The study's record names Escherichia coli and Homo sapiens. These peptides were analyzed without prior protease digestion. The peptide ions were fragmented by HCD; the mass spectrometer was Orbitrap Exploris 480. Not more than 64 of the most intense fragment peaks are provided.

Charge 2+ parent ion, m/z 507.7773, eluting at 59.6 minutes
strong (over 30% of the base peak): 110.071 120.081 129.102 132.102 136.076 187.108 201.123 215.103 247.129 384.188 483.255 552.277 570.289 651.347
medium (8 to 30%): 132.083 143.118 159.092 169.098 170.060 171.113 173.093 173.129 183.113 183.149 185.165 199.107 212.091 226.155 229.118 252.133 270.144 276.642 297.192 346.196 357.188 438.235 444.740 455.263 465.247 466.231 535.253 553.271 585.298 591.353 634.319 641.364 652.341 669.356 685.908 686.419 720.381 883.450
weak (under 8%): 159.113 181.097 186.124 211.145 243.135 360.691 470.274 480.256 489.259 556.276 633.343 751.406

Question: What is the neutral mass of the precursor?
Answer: 1013.540 Da, which is the difference m/z − 1.00728 multiplied by 2.

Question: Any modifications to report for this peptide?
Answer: No modifications to list.

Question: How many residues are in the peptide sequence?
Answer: 10 residues.

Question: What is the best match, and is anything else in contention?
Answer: PTANVSVVDL (almost certain, 99%)

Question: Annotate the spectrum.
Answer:
132.10	y1 +L
247.13	y2 +D
346.20	y3 +V
199.11	b2 +PT
270.14	b3 +A
384.19	b4 +N
483.26	b5 +V
570.29	b6 +S
669.36	b7 +V
883.45	b9 +VD
229.12	y2-H2O
181.10	b2-H2O
252.13	b3-H2O
465.25	b5-H2O
466.23	b5-NH3
552.28	b6-H2O
651.35	b7-H2O
171.11	a2
455.26	a5
641.36	a7
159.11	internal VS-CO
169.10	internal VS-H2O
173.09	internal TA
187.11	internal VS
215.10	internal VD

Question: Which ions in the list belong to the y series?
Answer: y1, y2 and y3.

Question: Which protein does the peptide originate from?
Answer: Glyceraldehyde-3-phosphate dehydrogenase (GAPDH, P04406, Homo sapiens), residues 236 to 245.